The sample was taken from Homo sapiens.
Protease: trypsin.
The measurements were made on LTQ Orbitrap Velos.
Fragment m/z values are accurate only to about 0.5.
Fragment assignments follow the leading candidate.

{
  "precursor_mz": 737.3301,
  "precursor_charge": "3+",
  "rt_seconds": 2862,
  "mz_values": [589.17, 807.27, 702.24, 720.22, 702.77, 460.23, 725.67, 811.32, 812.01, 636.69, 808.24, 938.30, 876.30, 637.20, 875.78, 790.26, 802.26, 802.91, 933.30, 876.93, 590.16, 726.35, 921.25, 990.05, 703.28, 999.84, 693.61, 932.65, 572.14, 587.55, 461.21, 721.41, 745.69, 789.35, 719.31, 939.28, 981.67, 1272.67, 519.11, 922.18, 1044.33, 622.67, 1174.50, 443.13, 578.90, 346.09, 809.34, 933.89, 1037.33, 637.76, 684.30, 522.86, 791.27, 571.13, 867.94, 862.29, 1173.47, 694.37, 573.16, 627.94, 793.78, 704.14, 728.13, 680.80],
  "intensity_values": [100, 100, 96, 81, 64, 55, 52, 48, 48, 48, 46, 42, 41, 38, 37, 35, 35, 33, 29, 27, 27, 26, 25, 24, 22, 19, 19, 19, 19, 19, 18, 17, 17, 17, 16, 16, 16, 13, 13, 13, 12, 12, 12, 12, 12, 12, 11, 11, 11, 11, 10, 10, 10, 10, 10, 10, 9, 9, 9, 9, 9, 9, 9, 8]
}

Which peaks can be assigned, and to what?
589.17 = y5, 807.27 = y7, 702.24 = b12++, 720.22 = y6, 460.23 = y4, 811.32 = b14++, 636.69 = b11++, 808.24 = y7 13C, 938.30 = y8, 876.30 = b15++, 790.26 = y7-NH3, 802.26 = b14-H2O++, 933.30 = b16++, 590.16 = y5 13C, 921.25 = y8-NH3, 990.05 = b17++, 572.14 = y5-NH3, 461.21 = y4 13C, 721.41 = y6 13C, 745.69 = b13++, 939.28 = y8 13C, 1272.67 = b11, 519.11 = y9++, 922.18 = y8-NH3 13C, 1044.33 = b9, 443.13 = y4-NH3, 346.09 = y3, 1037.33 = y9, 522.86 = b9++, 791.27 = y7-NH3 13C, 1173.47 = b10, 573.16 = y5-NH3 13C, 627.94 = b11-H2O++

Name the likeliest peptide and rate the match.
GHNVDFNFLEVMSMENNGR (very high)

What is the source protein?
Inter-alpha-trypsin inhibitor heavy chain H1 (ITIH1, P19827), residues 436 to 454.